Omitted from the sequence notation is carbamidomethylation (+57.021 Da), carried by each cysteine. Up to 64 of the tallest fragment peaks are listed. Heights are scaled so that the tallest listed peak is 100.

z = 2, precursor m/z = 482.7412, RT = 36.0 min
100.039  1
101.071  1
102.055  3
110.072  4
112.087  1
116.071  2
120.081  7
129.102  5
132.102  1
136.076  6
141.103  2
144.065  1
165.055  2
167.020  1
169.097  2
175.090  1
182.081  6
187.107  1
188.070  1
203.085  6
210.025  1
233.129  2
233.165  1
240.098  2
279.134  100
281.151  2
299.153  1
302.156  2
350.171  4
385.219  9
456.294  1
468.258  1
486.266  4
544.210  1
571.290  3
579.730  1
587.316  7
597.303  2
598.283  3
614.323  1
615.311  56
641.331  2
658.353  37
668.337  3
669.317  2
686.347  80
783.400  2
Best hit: RLDTEAPY
Confidence: 0.65
Other possibilities: RLESEAPY - 0.35
Identified fragments, taking the likeliest candidate:
102.06: immonium E
112.09: immonium R-NH3
136.08: immonium Y
141.10: internal-AP-CO
169.10: internal-AP
182.08: y1
279.13: y2
299.15: b5-H2O++
350.17: y3
385.22: b3
468.26: b4-H2O
486.27: b4
587.32: a5
597.30: b5-H2O
598.28: b5-NH3
615.31: b5
658.35: a6
668.34: b6-H2O
669.32: b6-NH3
686.35: b6
783.40: b7

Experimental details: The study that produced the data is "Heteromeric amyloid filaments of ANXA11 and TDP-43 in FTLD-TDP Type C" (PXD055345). Sampled organism(s): Homo sapiens. Sarkosyl-insoluble filaments were extracted from cortex of individuals with FTLD-TDP Type C and analysed by chymotryptic peptide mass spectrometry. The aim was to identify the proteins that make up the filaments, including ANXA11 together with TDP-43. Runs are STAGE-tip peptide fractions from two individuals. The sample: material: prefrontal cortex, sarkosyl-insoluble filament extract; clinical group: FTLD-TDP type C; extract: sarkosyl-insoluble, chymotrypsin digest; fraction: 1. The protease used was chymotrypsin. Acquisition details: instrument Q Exactive Plus, fragmentation HCD.